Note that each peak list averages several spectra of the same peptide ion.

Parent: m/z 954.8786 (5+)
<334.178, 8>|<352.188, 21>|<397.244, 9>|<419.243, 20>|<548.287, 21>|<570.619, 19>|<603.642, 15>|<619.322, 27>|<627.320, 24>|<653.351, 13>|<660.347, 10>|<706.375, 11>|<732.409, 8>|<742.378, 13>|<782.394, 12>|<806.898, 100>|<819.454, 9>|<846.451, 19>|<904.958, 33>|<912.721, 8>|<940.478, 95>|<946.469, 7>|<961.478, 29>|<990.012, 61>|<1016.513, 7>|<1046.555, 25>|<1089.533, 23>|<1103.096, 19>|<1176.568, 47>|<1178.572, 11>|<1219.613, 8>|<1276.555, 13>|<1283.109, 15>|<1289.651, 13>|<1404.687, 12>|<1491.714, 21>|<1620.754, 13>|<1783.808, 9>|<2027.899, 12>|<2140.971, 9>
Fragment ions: y3 (419.243) | y4 (548.287) | b17+++ (570.619) | b18+++ (603.642) | y5 (619.322) | b19+++ (627.320) | internal PDVILD (653.351) | b20+++ (660.347) | y6 (732.409) | b15++ (742.378) | b16++ (806.898) | b18++ (904.958) | b19++ (940.478) | b20++ (990.012) | b10 (1016.513) | b21++ (1046.555) | b22++ (1103.096)
Candidate sequences:
  GLGHAVLC[+57.0215]AHPVVGDEPVAVILPDVILDEYESDLSQDN[+0.9840]LAEMIR (confidence 70%)
  GLGHAVLC[+57.0215]AHPVVGDEPVAVILPDVILDEYESDLSQ[+0.9840]DNLAEMIR (confidence 20%)
The doubt is over which residue is modified.
Species: Escherichia coli

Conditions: Derived from Escherichia coli. Fragmentation mode: HCD.